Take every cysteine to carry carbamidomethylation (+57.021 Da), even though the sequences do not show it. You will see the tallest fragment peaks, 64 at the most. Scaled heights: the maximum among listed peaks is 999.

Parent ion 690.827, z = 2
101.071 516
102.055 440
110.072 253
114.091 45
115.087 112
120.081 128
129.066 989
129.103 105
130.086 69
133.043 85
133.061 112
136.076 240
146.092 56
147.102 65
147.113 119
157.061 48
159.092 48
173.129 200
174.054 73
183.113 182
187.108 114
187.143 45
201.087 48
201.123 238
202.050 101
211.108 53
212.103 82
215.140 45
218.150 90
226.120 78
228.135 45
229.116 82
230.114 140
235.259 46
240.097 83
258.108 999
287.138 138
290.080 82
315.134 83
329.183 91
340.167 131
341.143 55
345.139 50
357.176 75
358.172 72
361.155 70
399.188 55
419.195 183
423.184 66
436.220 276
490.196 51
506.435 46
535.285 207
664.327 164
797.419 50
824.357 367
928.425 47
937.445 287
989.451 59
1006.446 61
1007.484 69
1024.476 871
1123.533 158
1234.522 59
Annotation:
147.113,y(1)
218.150,y(2)
436.220,y(3)
535.285,y(4)
664.327,y(5)
824.357,y(6)
937.445,y(7)
1024.476,y(8)
1123.533,y(9)
129.066,b(2)
258.108,b(3)
357.176,b(4)
1234.522,b(11)
129.103,y(1)-H2O
130.086,y(1)-NH3
201.123,y(2)-NH3
419.195,y(3)-NH3
240.097,b(3)-H2O
101.071,a(2)
230.114,a(3)
329.183,a(4)
187.108,int(VS)
201.087,int(AE)
211.108,int(EV-H2O)
229.116,int(EV)
290.080,int(CE)
361.155,int(SLC)
490.196,int(SLCE)
102.055,E immonium
133.043,C(cam) immonium
159.092,W immonium
Candidate: GAEVSLCEVW[Dioxidation]AK 0.90
Backbone bonds with an ion: 10 of 11
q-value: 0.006
Neutral mass: 1379.639 Da
Residues whose order the peaks leave open: G1-A2

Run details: Proteins were subjected to digestion with trypsin. Mass spectrometer: Q Exactive HF. Fragmentation method: HCD.